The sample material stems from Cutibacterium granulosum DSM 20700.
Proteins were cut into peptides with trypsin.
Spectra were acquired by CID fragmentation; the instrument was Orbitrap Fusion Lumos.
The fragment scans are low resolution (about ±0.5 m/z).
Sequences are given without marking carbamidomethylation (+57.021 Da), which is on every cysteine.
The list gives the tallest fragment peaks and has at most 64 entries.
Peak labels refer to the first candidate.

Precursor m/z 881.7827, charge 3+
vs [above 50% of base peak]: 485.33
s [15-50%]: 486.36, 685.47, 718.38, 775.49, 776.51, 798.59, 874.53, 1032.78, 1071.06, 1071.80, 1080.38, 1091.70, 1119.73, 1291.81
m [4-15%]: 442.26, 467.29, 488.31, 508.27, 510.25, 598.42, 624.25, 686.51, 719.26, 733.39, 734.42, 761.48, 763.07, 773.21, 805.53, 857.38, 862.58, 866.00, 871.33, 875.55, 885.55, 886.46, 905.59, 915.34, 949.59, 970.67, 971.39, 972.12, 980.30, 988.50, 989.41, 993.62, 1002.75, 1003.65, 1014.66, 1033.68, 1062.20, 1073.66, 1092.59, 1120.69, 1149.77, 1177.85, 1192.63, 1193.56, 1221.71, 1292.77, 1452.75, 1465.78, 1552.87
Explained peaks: 485.33 [y(5)]; 598.42 [y(6) +I]; 685.47 [y(7) +S]; 798.59 [y(8) +I]; 885.55 [y(9) +S]; 1032.78 [y(10) +F]; 1119.73 [y(11) +S]; 1291.81 [y(13) +N[Deamidated]G]; 1552.87 [y(15) +TC]; 510.25 [b(5)]; 624.25 [b(7) +GG]; 1091.70 [b(12)]; 1192.63 [b(13) +T]; 734.42 [b(15)^2 +CN[Deamidated]]; 763.07 [b(16)^2 +G]; 980.30 [b(20)^2]; 1080.38 [b(22)^2 +SI]; 467.29 [y(5)-H2O]; 1073.66 [b(12)-H2O]; 1071.06 [b(22)-H2O^2]; 486.36 [y(5) 13C]; 686.51 [y(7) 13C]; 886.46 [y(9) 13C]; 1033.68 [y(10) 13C]; 1092.59 [b(12) 13C]; 1120.69 [y(11) 13C]; 1292.77 [y(13) 13C]
Match: MHVAAGGPGTIVTCN[Deamidated]GSFSISIPLAGK
Confidence in the match: 80%
Observed mass: 2642.326 Da